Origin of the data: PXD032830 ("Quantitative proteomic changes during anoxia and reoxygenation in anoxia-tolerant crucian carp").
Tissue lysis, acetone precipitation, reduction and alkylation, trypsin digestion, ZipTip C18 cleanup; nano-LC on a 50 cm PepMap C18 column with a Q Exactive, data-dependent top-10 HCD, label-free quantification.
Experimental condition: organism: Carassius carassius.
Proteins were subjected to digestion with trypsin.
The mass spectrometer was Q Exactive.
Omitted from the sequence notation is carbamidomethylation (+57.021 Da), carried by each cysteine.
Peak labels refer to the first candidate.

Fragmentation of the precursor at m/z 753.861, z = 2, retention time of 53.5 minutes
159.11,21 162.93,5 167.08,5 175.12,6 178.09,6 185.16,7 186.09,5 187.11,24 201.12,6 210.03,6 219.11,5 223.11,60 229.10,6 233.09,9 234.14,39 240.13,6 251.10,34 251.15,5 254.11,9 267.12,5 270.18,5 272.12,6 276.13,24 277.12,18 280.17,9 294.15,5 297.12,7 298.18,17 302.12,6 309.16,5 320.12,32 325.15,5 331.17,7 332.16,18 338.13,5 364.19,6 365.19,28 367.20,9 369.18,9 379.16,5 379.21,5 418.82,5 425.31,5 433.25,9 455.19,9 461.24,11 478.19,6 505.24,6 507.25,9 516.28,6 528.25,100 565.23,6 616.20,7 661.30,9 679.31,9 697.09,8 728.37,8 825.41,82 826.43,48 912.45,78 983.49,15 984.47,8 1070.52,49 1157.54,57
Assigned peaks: 234.14 (y2); 365.19 (y3); 528.25 (y4); 728.37 (y6); 825.41 (y7); 912.45 (y8); 983.49 (y9); 1070.52 (y10); 1157.54 (y11); 187.11 (b2); 332.16 (b3-H2O); 159.11 (a2); 201.12 (internal SI); 223.11 (internal SY-CO); 233.09 (internal SY-H2O); 251.10 (internal SY); 254.11 (internal SPS-H2O); 272.12 (internal SPS); 280.17 (internal PSI-H2O); 298.18 (internal PSI); 320.12 (internal SYS-H2O); 338.13 (internal SYS); 364.19 (internal SIY); 461.24 (internal PSIY); 679.31 (internal PSIYMS)
Putative peptide: VSYSSASPSIYMSK
Conf.: 99%
Elemental formula: C66H103N15O23S
Calculated monoisotopic mass: 1505.7072 Da
Bond coverage: 10 of 13
Precursor neutral mass: 1505.707 Da
Order not shown by the fragments: V1-S2, S9-I10, S13-K14